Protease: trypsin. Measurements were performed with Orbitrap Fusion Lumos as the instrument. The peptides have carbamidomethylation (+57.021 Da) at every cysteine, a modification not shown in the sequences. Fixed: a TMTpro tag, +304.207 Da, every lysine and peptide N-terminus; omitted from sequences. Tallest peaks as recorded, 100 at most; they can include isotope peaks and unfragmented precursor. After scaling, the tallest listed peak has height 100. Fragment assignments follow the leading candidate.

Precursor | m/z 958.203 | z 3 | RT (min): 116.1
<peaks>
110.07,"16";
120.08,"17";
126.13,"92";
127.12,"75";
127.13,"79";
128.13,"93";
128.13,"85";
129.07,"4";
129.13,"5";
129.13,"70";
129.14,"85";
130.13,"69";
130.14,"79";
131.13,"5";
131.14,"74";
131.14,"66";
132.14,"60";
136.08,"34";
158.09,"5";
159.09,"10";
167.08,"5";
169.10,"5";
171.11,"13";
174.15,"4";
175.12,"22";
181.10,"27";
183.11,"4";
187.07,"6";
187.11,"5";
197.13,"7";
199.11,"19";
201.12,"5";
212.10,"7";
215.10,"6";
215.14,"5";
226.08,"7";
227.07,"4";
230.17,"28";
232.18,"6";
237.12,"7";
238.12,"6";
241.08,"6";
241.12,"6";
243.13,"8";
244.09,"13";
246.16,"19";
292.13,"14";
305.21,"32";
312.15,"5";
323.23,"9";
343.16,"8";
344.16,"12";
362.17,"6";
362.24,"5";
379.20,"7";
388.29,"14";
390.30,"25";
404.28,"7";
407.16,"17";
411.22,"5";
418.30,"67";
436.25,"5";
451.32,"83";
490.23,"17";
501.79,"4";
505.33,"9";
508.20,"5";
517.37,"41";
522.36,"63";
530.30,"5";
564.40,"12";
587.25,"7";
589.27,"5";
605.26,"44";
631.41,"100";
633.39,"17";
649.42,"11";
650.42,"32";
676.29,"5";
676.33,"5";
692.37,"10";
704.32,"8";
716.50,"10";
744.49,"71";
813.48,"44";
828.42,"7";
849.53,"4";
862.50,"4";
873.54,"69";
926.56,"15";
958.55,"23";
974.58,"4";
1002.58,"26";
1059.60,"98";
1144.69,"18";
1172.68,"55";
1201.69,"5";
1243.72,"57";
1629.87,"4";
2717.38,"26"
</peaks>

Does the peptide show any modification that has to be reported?
The answer is no.

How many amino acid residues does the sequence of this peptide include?
Length: 20 residues.

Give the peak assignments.
126.13 → tag reporter
127.12 → tag reporter
127.13 → tag reporter
128.13 → tag reporter
128.13 → tag reporter
129.13 → tag reporter
129.13 → tag reporter
129.14 → tag reporter
130.13 → tag reporter
130.14 → tag reporter
131.13 → tag reporter
131.14 → tag reporter
131.14 → tag reporter
132.14 → tag reporter
136.08 → Y immonium
169.10 → AP internal
171.11 → GL internal
181.10 → PT-H2O internal
187.07 → EG internal
187.11 → DV-CO internal
199.11 → PT internal
215.10 → DV internal
215.14 → LE-CO internal
243.13 → LE internal
244.09 → QD internal
292.13 → YQ internal
305.21 → whole tag
343.16 → QDV internal
344.16 → PTY-H2O internal
362.17 → PTY internal
390.30 → a1+
407.16 → YQD internal
418.30 → b1+
451.32 → y1+
490.23 → PTYQ internal
505.33 → y2-NH3+
508.20 → TYQD internal
517.37 → b2+
522.36 → y2+
605.26 → PTYQD internal
631.41 → b3+
633.39 → y3-NH3+
650.42 → y3+
704.32 → PTYQDV internal
716.50 → a4+
744.49 → b4+
813.48 → y4+
873.54 → b5+
926.56 → y5+
974.58 → a6+
1002.58 → b6+
1059.60 → b7+
1144.69 → a8+
1172.68 → b8+
1243.72 → b9+
1629.87 → y11+

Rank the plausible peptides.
{"LVNLEEGLAPTYQDVLYQAK": "high, 99%"}

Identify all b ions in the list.
b1, b2, b3, b4, b5, b6, b7, b8 and b9.

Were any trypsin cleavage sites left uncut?
No.

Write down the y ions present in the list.
y1, y2, y3, y4, y5 and y11.

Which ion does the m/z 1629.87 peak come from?
That's y11+ at m/z 1629.87, in other words the last 11 residues (PTYQDVLYQAK), charge 1+.